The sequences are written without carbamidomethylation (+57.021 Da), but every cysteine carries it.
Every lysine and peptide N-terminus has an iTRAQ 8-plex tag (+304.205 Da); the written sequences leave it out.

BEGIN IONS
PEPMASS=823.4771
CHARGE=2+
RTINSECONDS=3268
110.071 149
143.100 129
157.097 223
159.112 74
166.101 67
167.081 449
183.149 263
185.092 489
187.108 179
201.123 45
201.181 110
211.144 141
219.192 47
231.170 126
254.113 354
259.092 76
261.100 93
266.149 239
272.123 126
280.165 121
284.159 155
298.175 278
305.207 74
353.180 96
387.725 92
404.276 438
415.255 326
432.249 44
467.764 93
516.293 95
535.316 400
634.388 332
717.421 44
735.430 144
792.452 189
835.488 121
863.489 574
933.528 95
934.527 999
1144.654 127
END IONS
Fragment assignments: {"SP-CO internal": 157.097, "SV-CO internal": 159.112, "SP-H2O internal": 167.081, "PI-CO internal": 183.149, "SP internal": 185.092, "SV internal": 187.108, "VT internal": 201.123, "PI internal": 211.144, "y2": 231.170, "SPS-H2O internal": 254.113, "PSV-H2O internal": 266.149, "SPS internal": 272.123, "PIS-H2O internal": 280.165, "PSV internal": 284.159, "PIS internal": 298.175, "tag ion": 305.207, "b1": 404.276, "y4": 415.255, "b2": 535.316, "b3": 634.388, "b4-H2O": 717.421, "b4": 735.430, "b5": 792.452, "b6": 863.489, "b7": 934.527, "b9": 1144.654}
Best hit: VMVTGAAPISPSVL
Assignment confidence: very high
Modified residues: only the fixed ones
Theoretical neutral mass: 1644.9427 Da
Explained intensity: 84%
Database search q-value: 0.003
Protein's organism: Ctenopharyngodon idella
Measured neutral mass: 1644.940 Da
Cleavage: one end was not made by the enzyme

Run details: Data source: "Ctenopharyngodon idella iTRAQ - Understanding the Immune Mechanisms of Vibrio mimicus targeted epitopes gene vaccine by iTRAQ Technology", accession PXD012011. Derived from Ctenopharyngodon idella. The proteins were cleaved with trypsin. Spectra were acquired on Q Exactive.